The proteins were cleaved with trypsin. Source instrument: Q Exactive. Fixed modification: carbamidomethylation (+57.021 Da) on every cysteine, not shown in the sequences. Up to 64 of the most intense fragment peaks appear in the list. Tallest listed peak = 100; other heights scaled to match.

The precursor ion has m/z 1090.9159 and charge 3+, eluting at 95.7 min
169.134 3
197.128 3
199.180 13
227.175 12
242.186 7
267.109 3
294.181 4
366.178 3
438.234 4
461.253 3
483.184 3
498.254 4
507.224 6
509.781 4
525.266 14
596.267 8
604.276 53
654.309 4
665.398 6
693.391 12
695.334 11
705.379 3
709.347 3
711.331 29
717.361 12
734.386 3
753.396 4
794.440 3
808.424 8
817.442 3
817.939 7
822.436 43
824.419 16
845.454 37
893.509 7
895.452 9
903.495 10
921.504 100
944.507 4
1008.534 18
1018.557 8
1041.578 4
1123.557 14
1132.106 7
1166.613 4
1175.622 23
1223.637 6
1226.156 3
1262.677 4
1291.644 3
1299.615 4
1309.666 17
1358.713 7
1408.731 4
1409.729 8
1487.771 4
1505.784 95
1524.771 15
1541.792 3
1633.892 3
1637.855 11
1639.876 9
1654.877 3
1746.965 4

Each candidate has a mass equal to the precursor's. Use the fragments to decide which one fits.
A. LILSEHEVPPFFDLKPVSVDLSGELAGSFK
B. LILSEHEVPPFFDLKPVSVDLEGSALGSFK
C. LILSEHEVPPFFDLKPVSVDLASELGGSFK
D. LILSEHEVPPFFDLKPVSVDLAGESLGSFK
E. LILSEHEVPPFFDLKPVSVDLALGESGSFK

Option E, LILSEHEVPPFFDLKPVSVDLALGESGSFK. How many b and y ions does each candidate match? 27 for A, 26 for B, 27 for C, 27 for D and 29 for E.

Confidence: 0.99
Matched peaks:
169.134,int VP-CO
197.128,int VP
199.180,a2
227.175,b2
242.186,int LK
267.109,int EH
294.181,y2
366.178,int HEV
438.234,y4
461.253,b8 2+
483.184,int SEHE
498.254,int PVSVD
507.224,int PFFD
509.781,b9 2+
525.266,y5
604.276,int PPFFD
654.309,y6
665.398,a6
693.391,b6
705.379,b12 2+
711.331,y7
717.361,int PPFFDL
753.396,y15 2+
794.440,a7
817.442,y16 2+
822.436,b7
824.419,y8
893.509,a8
895.452,y9
903.495,b8-H2O
921.504,b8
1008.534,y10
1018.557,b9
1123.557,y11
1132.106,b20 2+
1166.613,y22-H2O 2+
1175.622,y22 2+
1262.677,b11
1291.644,y13-H2O
1309.666,y13
1408.731,y14
1487.771,y15-H2O
1505.784,y15
1524.771,b13
1633.892,y16
1637.855,b14
1746.965,y17